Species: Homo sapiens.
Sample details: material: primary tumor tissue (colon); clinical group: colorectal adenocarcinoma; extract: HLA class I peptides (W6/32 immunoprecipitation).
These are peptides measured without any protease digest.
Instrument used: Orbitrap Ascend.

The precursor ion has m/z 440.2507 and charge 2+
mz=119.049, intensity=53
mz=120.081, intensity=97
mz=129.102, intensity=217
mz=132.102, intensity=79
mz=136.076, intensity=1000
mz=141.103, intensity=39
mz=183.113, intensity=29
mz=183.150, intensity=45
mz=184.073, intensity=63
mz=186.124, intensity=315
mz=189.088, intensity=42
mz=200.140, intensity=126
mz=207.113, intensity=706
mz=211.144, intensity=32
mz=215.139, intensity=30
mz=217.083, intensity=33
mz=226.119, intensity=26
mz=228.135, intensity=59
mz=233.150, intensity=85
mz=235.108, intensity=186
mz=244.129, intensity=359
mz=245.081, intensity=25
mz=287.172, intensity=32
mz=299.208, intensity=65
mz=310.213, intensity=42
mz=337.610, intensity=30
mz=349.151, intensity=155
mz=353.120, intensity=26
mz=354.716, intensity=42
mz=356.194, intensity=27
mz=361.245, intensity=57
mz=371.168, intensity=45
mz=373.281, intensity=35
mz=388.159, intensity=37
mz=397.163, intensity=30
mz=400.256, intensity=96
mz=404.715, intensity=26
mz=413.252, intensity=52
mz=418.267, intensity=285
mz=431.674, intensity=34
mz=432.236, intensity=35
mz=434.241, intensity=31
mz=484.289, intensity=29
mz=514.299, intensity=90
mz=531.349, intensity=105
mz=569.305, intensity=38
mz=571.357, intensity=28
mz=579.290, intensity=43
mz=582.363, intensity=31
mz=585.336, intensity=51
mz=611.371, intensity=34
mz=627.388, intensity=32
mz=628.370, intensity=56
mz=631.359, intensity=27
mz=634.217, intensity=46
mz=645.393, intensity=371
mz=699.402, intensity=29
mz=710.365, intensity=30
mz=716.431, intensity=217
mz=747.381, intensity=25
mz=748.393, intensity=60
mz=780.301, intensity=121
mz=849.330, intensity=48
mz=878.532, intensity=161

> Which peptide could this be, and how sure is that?
YANIGKTL - 0.99

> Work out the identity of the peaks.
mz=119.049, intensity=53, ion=?
mz=120.081, intensity=97, ion=?
mz=129.102, intensity=217, ion=?
mz=132.102, intensity=79, ion=y1+
mz=136.076, intensity=1000, ion=imm(Y)
mz=141.103, intensity=39, ion=?
mz=183.113, intensity=29, ion=?
mz=183.150, intensity=45, ion=?
mz=184.073, intensity=63, ion=?
mz=186.124, intensity=315, ion=internal GK
mz=189.088, intensity=42, ion=?
mz=200.140, intensity=126, ion=internal NI-CO
mz=207.113, intensity=706, ion=a2+
mz=211.144, intensity=32, ion=?
mz=215.139, intensity=30, ion=y2-H2O+
mz=217.083, intensity=33, ion=?
mz=226.119, intensity=26, ion=?
mz=228.135, intensity=59, ion=internal NI
mz=233.150, intensity=85, ion=y2+
mz=235.108, intensity=186, ion=b2+
mz=244.129, intensity=359, ion=?
mz=245.081, intensity=25, ion=?
mz=287.172, intensity=32, ion=internal GKT
mz=299.208, intensity=65, ion=internal IGK
mz=310.213, intensity=42, ion=?
mz=337.610, intensity=30, ion=?
mz=349.151, intensity=155, ion=b3+
mz=353.120, intensity=26, ion=?
mz=354.716, intensity=42, ion=?
mz=356.194, intensity=27, ion=internal ANIG
mz=361.245, intensity=57, ion=y3+
mz=371.168, intensity=45, ion=?
mz=373.281, intensity=35, ion=?
mz=388.159, intensity=37, ion=?
mz=397.163, intensity=30, ion=?
mz=400.256, intensity=96, ion=y4-H2O+
mz=404.715, intensity=26, ion=?
mz=413.252, intensity=52, ion=internal NIGK
mz=418.267, intensity=285, ion=y4+
mz=431.674, intensity=34, ion=?
mz=432.236, intensity=35, ion=?
mz=434.241, intensity=31, ion=?
mz=484.289, intensity=29, ion=?
mz=514.299, intensity=90, ion=?
mz=531.349, intensity=105, ion=y5+
mz=569.305, intensity=38, ion=?
mz=571.357, intensity=28, ion=?
mz=579.290, intensity=43, ion=?
mz=582.363, intensity=31, ion=?
mz=585.336, intensity=51, ion=?
mz=611.371, intensity=34, ion=?
mz=627.388, intensity=32, ion=y6-H2O+
mz=628.370, intensity=56, ion=y6-NH3+
mz=631.359, intensity=27, ion=?
mz=634.217, intensity=46, ion=?
mz=645.393, intensity=371, ion=y6+
mz=699.402, intensity=29, ion=y7-NH3+
mz=710.365, intensity=30, ion=?
mz=716.431, intensity=217, ion=y7+
mz=747.381, intensity=25, ion=?
mz=748.393, intensity=60, ion=b7+
mz=780.301, intensity=121, ion=?
mz=849.330, intensity=48, ion=?
mz=878.532, intensity=161, ion=?